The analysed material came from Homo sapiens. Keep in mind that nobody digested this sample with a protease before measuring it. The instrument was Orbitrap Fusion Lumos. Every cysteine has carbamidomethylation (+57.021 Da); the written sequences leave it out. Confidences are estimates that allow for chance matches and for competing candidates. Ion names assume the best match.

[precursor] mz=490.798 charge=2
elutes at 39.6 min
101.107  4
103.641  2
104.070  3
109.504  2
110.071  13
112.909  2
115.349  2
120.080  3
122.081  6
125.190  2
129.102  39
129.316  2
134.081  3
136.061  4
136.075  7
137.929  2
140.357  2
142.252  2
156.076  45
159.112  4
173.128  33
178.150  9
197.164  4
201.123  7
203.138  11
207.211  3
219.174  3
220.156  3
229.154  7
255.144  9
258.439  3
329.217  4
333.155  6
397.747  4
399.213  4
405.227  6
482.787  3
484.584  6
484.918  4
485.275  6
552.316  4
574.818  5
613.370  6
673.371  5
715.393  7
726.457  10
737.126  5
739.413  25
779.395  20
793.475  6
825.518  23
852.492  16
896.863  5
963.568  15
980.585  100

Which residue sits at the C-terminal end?
Histidine, i.e. H.

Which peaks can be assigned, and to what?
a1 = 101.11, imm H = 110.07, y1 = 156.08, y2 = 255.14, b3 = 329.22, b6 = 613.37, b7 = 726.46, y7 = 739.41, b8 = 825.52, y8 = 852.49, precursor = 980.59

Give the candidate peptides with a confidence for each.
KLSNGLLVH
Conf.: confident

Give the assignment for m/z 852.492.
The peak at m/z 852.492 belongs to y8, i.e. the last 8 residues (LSNGLLVH), charge 1+.

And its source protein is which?
5'-3' exoribonuclease 1 (XRN1, Q8IZH2), residues 1475 to 1483.